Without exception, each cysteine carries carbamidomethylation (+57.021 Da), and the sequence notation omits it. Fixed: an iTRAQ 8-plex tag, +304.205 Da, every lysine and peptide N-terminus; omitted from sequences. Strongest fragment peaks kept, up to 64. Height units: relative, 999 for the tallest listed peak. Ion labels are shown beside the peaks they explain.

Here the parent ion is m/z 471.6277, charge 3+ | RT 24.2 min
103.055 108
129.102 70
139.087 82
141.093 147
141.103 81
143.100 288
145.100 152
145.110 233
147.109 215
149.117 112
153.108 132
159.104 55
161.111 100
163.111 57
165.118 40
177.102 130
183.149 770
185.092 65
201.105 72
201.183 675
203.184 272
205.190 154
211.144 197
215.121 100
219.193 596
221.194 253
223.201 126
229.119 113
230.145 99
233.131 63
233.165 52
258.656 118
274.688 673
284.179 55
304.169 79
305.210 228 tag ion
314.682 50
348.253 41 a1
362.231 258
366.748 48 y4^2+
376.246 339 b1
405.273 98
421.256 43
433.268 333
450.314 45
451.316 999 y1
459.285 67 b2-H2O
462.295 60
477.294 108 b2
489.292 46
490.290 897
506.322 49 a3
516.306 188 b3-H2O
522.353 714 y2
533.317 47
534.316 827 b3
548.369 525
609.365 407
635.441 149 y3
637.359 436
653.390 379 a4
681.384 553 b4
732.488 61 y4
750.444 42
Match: ATGFPIAK
Estimated confidence: almost certain
Runners-up: nothing close
PTMs: only the fixed ones
Elemental formula: C52[13C]14H109N15[15N]2O16
Calculated mass: 1411.8649 Da
Cleavages seen: 7 of 7
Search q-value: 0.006
Protein: Carbamoyl phosphate synthase large chain (pyrA, B0JWX7)
Position in protein: 315-322
Organism: Microcystis aeruginosa

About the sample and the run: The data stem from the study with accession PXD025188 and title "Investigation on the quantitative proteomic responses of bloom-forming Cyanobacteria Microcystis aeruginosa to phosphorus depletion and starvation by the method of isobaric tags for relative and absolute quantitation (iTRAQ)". Sample organism: Microcystis aeruginosa. The study asks how phosphorus limitation changes the proteome of the bloom-forming cyanobacterium Microcystis aeruginosa FACHB-905 and its microcystin production. Cultures were grown for 7 days at 5.4, 0.054 or 0 mg/L phosphorus, and biological replicates were combined in one 8-plex iTRAQ experiment. The runs are the 15 SCX fractions of that single labelled mixture. Experimental condition: strain: FACHB-905; material: cells; medium: BG-11 with varied phosphorus; time: 7 days; mixed conditions: phosphorus 5.4 mg/L (2 replicates), 0.054 mg/L (3 replicates), 0 mg/L (3 replicates); fraction: SCX fraction 7. The digest was prepared with trypsin. Setup: Q Exactive HF, HCD.